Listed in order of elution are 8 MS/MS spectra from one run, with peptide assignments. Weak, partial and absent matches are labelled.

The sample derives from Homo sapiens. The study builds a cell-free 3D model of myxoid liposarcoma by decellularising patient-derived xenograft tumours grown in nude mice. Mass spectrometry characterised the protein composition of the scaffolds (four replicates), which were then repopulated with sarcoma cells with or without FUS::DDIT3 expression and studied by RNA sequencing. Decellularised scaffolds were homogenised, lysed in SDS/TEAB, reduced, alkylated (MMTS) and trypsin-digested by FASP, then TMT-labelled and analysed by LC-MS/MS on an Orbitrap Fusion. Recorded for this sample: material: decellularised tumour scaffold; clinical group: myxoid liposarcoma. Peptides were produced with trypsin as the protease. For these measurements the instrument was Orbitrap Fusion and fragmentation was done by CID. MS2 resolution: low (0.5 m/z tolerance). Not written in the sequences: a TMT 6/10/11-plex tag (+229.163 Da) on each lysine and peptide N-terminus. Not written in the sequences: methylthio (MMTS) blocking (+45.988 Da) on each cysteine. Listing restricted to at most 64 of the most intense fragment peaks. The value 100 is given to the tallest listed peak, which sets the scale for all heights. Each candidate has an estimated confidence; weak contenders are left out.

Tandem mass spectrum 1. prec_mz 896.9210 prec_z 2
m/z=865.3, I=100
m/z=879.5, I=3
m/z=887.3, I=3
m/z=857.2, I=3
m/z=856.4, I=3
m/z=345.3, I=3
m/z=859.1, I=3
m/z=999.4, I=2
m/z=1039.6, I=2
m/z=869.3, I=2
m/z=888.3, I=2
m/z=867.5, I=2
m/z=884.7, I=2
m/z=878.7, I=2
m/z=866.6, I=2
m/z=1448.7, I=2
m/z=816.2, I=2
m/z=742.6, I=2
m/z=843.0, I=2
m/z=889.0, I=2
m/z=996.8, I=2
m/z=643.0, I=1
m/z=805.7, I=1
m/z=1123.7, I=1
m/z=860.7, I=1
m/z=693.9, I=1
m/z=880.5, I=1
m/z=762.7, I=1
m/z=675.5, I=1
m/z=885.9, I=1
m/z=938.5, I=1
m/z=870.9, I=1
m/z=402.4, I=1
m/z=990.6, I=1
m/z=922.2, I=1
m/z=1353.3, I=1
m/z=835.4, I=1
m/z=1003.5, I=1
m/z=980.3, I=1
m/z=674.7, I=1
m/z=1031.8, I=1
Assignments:
b1	345.3
b6-H2O	869.3
b6	887.3
b6 M+1	888.3
What it could be:
#1 DGENLENNM[Oxidation]ENLR (prob. 90%)
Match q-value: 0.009 | Neutral mass: 1791.827 Da | Stretches of unproven order: G2-E6, N7-R13

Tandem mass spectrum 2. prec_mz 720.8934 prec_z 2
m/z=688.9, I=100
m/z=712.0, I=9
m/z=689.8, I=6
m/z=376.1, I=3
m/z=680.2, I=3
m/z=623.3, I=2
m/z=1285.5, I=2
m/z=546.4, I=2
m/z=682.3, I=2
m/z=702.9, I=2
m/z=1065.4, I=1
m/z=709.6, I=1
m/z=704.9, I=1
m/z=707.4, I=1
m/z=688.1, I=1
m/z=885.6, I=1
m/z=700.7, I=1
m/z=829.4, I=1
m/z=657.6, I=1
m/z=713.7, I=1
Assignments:
y1	376.1
y3	546.4
p-H2O(2+)	712.0
b7	1065.4
What it could be:
#1 CLM[Oxidation]QQGIK (prob. 90%)
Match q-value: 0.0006 | Neutral mass: 1439.772 Da | Stretches of unproven order: C1-Q5, G6-I7

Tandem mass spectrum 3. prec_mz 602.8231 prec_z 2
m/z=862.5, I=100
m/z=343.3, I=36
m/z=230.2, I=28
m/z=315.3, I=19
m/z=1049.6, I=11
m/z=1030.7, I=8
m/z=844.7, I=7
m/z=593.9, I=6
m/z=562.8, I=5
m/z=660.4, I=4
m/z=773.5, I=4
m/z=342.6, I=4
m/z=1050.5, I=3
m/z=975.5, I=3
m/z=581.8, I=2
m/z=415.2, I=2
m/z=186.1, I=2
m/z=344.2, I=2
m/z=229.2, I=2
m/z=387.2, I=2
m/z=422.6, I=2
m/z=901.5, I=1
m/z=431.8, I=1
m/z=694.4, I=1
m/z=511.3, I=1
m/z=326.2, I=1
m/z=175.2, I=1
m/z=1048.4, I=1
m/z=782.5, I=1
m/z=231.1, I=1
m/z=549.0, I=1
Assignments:
y1	175.2
a1	315.3
b1	343.3
y4-NH3	415.2
p-H2O(2+)	593.9
b4	660.4
b5	773.5
y8	862.5
b7	901.5
b8	1030.7
What it could be:
#1 IPACIAGER (prob. 99%)
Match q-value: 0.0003 | Neutral mass: 1203.632 Da | Stretches of unproven order: P2-C4, A6-G7

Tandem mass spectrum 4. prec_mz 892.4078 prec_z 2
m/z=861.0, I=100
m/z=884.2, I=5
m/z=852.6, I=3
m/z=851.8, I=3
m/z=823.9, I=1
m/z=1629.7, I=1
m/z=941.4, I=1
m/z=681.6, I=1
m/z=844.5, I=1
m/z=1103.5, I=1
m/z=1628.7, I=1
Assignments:
p-NH3(2+)	884.2
b7	1103.5
What it could be:
#1 ACNCNLYGTM[Oxidation]K (prob. 60%)
Neutral mass: 1782.801 Da

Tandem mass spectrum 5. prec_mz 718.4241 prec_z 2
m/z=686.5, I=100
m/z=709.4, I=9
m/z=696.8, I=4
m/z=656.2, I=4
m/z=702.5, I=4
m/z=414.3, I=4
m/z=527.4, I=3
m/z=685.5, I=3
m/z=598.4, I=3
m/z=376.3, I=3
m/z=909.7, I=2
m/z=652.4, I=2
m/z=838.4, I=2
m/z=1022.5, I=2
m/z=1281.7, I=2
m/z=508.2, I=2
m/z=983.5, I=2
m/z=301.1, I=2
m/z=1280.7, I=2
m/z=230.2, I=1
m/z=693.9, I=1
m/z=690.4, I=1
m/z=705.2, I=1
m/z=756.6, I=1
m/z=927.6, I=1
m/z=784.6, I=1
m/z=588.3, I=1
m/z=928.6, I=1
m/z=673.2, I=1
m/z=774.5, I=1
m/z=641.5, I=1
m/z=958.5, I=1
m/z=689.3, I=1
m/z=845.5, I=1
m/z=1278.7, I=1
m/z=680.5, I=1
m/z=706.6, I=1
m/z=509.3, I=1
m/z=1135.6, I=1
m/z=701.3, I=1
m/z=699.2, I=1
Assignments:
y1	376.3
b2	414.3
b3	527.4
b4	598.4
y3	652.4
p-H2O(2+)	709.4
What it could be:
#1 AIIAWM[Oxidation]EK (prob. 90%)
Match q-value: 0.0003 | Neutral mass: 1434.834 Da | Stretches of unproven order: A1-I2, M6-E7

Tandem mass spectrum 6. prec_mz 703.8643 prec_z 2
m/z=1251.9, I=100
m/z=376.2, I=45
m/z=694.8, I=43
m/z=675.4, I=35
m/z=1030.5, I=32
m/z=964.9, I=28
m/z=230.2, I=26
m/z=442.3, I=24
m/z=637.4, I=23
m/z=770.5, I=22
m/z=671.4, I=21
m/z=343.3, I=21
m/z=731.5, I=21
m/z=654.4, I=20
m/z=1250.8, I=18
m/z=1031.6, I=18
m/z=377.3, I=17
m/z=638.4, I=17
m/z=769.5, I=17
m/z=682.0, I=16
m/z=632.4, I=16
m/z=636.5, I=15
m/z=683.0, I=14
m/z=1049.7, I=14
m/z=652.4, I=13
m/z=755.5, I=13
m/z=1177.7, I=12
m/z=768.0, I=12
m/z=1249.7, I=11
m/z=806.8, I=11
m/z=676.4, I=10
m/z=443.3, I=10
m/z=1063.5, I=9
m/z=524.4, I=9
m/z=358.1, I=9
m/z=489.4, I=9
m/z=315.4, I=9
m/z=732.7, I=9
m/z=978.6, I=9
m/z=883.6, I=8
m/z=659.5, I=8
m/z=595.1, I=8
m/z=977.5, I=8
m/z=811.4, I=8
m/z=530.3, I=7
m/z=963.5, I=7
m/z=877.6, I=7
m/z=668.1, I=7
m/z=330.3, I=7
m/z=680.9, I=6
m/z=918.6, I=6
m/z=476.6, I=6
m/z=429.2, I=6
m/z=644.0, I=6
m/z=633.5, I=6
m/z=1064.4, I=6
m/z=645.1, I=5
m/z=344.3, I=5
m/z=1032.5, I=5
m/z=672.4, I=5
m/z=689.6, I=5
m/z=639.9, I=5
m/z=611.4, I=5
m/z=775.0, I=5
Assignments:
y1	376.2
b1	377.3
y5(2+)	442.3
b2	524.4
y3-NH3	637.4
b3	652.4
y3	654.4
p-H2O(2+)	694.8
y4	755.5
y6	1030.5
y6 M+1	1031.6
What it could be:
#1 FFQTCEK (prob. 95%)
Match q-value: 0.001 | Neutral mass: 1405.714 Da | Stretches of unproven order: C5-E6

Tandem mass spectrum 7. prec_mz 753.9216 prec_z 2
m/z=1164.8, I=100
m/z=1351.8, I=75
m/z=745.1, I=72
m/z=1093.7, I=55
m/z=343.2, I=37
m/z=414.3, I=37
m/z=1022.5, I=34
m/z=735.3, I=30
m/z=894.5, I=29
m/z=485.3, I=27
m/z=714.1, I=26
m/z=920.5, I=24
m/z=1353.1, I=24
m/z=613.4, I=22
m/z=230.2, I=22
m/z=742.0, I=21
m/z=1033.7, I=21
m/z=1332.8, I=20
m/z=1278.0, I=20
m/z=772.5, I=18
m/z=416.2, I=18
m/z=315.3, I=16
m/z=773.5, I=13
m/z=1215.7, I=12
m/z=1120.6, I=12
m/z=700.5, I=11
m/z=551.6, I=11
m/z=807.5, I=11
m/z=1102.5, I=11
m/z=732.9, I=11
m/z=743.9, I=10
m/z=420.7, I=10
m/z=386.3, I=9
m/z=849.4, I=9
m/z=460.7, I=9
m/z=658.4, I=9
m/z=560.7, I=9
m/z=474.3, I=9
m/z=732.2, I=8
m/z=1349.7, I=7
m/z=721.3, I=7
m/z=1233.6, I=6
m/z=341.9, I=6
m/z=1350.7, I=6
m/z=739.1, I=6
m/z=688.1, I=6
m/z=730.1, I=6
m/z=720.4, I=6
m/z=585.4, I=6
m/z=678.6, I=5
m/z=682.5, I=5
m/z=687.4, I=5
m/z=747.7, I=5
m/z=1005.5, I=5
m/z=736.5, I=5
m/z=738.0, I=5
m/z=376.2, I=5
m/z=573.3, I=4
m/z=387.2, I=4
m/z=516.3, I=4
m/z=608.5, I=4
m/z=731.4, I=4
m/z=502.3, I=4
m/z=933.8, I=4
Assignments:
a1	315.3
b1	343.2
a2	386.3
b2	414.3
y4	474.3
b3	485.3
a4	585.4
b4	613.4
y6	658.4
b5-H2O	682.5
b5	700.5
p-H2O(2+)	745.1
y7	807.5
b6	849.4
y8	894.5
b7	920.5
y9-NH3	1005.5
y9	1022.5
b8	1033.7
y10	1093.7
b9-H2O	1102.5
b9	1120.6
y11	1164.8
b10-H2O	1215.7
b10	1233.6
b11	1332.8
What it could be:
#1 LAAQSCALSLVR (prob. 99%)
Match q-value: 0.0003 | Neutral mass: 1505.829 Da | Stretches of unproven order: none

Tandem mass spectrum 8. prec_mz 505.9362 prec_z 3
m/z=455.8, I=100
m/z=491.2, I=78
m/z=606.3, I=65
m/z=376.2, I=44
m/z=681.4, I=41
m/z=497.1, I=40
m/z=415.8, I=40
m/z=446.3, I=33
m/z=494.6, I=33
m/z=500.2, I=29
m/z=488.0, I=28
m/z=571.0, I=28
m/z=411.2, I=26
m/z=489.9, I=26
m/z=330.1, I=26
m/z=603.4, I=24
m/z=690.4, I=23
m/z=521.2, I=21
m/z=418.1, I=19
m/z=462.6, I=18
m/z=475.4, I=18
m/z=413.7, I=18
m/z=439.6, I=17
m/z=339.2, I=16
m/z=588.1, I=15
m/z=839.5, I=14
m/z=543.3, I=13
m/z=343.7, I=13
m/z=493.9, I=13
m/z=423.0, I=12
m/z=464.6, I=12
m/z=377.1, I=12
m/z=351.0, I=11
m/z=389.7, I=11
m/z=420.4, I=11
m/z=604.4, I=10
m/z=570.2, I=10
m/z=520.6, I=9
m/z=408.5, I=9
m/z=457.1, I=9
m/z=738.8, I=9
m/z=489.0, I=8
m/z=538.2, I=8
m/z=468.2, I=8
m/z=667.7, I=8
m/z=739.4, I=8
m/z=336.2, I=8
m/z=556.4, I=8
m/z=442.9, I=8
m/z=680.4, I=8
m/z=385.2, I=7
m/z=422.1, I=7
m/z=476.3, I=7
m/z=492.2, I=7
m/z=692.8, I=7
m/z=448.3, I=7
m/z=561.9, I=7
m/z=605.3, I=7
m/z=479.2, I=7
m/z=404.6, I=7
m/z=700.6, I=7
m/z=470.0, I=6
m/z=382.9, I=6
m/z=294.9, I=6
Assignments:
y4(2+)	339.2
y1	376.2
y5(2+)	413.7
b5(2+)	420.4
b6(2+)	455.8
y6(2+)	457.1
y2	491.2
y2 M+1	492.2
p-H2O(3+)	500.2
y8(2+)	570.2
b8(2+)	571.0
b3	603.4
b3 M+1	604.4
y3	606.3
b4	690.4
What it could be:
#1 FILSCADDK (prob. 99%)
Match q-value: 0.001 | Neutral mass: 1514.787 Da | Stretches of unproven order: none